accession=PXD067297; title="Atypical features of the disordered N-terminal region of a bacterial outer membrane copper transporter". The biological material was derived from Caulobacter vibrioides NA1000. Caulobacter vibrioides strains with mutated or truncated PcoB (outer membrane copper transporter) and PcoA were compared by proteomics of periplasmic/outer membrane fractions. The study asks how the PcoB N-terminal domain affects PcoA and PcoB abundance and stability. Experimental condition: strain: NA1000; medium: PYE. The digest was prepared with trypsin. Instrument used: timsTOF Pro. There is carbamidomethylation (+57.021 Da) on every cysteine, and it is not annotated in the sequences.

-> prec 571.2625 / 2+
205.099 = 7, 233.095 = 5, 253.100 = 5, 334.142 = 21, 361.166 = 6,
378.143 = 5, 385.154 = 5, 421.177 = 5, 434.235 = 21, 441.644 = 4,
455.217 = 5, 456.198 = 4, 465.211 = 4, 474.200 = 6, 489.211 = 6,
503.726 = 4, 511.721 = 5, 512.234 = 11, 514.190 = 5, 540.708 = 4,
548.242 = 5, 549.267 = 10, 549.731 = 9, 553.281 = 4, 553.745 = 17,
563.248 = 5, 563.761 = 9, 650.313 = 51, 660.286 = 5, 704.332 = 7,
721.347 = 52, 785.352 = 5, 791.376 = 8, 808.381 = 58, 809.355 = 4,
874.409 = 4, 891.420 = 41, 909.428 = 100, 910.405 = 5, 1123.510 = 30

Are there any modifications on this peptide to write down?
None to report.

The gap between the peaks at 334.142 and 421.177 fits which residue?
gap=87.035; residue=serine (S); residue mass=87.032

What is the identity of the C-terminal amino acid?
That is arginine (R).

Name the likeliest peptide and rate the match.
TMTSATDTTGR [near certain, 99%]

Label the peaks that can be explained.
205.099 a2
233.095 b2
334.142 b3
421.177 b4
434.235 y4
455.217 y9²⁺
474.200 b5-H2O
512.234 y10-NH3²⁺
549.267 y5
650.313 y6
704.332 y7-NH3
721.347 y7
808.381 y8
891.420 y9-H2O
909.428 y9

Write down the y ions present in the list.
y4, y5, y6, y7, y8 and y9.

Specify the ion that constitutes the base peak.
m/z 909.428 is labelled y9, which refers to the last 9 residues (TSATDTTGR), charge 1+.

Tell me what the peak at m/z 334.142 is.
Identity of m/z 334.142: b3 - the first 3 residues (TMT), charge 1+.